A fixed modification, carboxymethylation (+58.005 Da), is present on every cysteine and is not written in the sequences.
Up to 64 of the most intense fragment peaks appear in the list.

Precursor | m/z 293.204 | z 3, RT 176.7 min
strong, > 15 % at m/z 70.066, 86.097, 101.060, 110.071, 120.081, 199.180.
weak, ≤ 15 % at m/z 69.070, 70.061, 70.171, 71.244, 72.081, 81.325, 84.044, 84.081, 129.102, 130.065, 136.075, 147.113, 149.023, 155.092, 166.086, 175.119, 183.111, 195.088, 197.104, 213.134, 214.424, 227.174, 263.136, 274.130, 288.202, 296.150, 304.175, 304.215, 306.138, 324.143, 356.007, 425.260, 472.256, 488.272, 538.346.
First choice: LIILHLR [firm, 98%]
Mods: none; Molecular formula: C42H76N12O8; Calculated monoisotopic mass: 876.5909 Da; Share of listed intensity explained: 48%
Peak labels: 86.097 immonium L/I | 110.071 immonium H | 175.119 y1 | 199.180 a2 | 213.134 y3^2 | 227.174 b2 | 288.202 y2 | 425.260 y3 | 538.346 y4

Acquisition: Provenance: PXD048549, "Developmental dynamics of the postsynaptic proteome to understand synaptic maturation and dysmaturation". Species in the dataset: Callithrix jacchus and Mus musculus. The study tracks how the protein composition of the postsynaptic density changes during brain development in mice (2 to 12 weeks) and common marmosets (0 to 24 months) using label-free proteomics of purified postsynaptic density fractions. This dataset holds a single marmoset brain run, so it supports no within-dataset comparison. Recorded for this sample: health: normal; time: adult; extract: postsynaptic density fraction. Proteins were digested with trypsin. Acquisition: HCD on Q Exactive HF-X.